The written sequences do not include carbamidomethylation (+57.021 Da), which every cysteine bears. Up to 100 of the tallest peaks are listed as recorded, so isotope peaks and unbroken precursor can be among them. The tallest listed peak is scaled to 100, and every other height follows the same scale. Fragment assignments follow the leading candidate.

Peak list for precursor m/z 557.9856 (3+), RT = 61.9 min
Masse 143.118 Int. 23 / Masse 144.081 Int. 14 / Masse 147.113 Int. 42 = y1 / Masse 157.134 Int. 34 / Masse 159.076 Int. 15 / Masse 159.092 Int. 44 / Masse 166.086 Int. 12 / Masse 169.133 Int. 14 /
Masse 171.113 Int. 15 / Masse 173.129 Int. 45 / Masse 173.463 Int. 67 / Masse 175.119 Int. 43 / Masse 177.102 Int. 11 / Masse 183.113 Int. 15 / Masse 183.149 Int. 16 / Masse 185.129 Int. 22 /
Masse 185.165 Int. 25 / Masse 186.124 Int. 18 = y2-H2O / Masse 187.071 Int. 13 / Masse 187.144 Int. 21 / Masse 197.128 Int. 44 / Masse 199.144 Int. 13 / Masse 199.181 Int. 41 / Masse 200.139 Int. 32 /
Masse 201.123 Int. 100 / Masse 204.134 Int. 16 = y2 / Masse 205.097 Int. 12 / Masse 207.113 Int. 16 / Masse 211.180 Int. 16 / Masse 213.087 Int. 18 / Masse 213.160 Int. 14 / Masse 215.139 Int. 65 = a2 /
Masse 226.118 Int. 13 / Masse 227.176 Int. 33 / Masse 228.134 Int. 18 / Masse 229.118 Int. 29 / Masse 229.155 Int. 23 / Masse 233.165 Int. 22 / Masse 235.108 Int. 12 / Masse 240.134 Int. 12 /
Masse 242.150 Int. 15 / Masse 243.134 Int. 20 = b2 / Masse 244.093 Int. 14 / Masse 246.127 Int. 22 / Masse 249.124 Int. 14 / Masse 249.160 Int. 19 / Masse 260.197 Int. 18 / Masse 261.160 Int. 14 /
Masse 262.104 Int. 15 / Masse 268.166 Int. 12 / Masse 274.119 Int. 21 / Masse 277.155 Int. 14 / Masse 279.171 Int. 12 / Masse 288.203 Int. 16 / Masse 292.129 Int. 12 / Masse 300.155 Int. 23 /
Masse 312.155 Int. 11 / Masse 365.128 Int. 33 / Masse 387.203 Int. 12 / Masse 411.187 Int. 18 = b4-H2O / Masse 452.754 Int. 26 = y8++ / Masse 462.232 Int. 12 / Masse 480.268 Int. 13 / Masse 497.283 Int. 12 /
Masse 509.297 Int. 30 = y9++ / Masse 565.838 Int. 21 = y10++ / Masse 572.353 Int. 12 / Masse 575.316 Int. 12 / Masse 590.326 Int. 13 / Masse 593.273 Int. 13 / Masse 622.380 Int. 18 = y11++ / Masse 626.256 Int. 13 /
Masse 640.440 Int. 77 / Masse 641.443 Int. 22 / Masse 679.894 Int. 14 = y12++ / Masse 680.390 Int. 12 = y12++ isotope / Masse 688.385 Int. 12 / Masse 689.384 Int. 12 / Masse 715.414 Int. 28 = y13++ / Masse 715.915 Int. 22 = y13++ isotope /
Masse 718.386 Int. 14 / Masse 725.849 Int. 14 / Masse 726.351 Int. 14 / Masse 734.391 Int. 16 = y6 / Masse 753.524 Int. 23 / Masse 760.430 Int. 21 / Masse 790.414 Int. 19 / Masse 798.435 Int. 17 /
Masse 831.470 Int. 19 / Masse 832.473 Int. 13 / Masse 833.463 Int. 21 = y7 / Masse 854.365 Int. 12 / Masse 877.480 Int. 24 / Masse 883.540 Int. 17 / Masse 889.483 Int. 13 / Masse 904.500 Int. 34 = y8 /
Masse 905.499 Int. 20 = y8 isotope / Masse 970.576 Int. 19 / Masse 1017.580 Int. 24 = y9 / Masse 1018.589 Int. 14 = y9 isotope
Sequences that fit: {"EIADILLAVNRPYGK": 0.99}
Mods: none | Molecular formula: C76H126N20O22 | Monoisotopic mass: 1670.9356 Da | Share of listed intensity explained: 22% | Backbone bonds with an ion: 10 of 14 | Measured neutral mass: 1670.935 Da | Order not fixed by the main ion series: E1-I2, N10-Y13

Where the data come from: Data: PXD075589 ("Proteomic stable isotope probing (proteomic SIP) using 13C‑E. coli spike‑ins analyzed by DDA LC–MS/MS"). Sample conditions: organism: mouse gut microbiome with Escherichia coli spike-in; material: feces peptides spiked with E. coli peptides; treatment: 13C-labeled E. coli peptide spike-in; dose: 2 atom% 13C. Cleavage enzyme: trypsin. Instrument = Orbitrap Fusion; fragmentation = HCD.